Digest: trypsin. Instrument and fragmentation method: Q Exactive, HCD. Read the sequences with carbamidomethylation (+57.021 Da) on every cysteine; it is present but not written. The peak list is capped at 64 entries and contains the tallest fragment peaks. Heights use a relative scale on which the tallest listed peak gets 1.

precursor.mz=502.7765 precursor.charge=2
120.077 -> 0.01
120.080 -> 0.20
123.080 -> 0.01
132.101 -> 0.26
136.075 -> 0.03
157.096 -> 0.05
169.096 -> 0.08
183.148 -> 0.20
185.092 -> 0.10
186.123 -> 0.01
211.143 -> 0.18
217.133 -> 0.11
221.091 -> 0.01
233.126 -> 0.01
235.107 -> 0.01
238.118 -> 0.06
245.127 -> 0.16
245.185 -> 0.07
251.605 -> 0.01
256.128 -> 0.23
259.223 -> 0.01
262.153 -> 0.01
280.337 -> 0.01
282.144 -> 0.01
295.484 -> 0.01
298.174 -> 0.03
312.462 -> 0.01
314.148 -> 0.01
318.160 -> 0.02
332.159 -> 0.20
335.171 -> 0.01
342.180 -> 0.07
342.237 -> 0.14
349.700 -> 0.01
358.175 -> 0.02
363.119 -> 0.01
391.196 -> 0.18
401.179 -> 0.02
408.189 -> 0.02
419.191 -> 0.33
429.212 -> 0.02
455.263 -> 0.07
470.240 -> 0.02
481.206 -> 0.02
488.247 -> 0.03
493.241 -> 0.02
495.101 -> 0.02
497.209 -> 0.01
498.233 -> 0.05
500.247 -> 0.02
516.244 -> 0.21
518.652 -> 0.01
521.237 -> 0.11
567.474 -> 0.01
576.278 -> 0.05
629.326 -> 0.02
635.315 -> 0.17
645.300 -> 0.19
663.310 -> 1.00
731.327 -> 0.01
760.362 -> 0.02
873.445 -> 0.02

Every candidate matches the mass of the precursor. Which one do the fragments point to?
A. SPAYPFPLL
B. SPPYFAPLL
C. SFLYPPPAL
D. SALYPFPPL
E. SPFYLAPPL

Option: A; peptide: SPAYPFPLL. The matched b and y ions number 10 for A, 8 for B, 3 for C, 2 for D and 4 for E.

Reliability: high, 98%
Explained peaks:
- 120.080: imm(F)
- 132.101: y1
- 136.075: imm(Y)
- 157.096: a2
- 169.096: internal-PA
- 183.148: internal-PL-CO
- 185.092: b2
- 211.143: internal-PL
- 217.133: internal-PF-CO
- 235.107: internal-AY
- 238.118: b3-H2O
- 245.127: internal-PF
- 245.185: y2
- 256.128: b3
- 332.159: internal-PAY
- 342.180: internal-PFP
- 342.237: y3
- 391.196: a4
- 401.179: b4-H2O
- 408.189: internal-YPF
- 419.191: b4
- 429.212: internal-PAYP
- 455.263: internal-PFPL
- 488.247: a5
- 498.233: b5-H2O
- 516.244: b5
- 576.278: internal-PAYPF
- 635.315: a6
- 645.300: b6-H2O
- 663.310: b6
- 760.362: b7
- 873.445: b8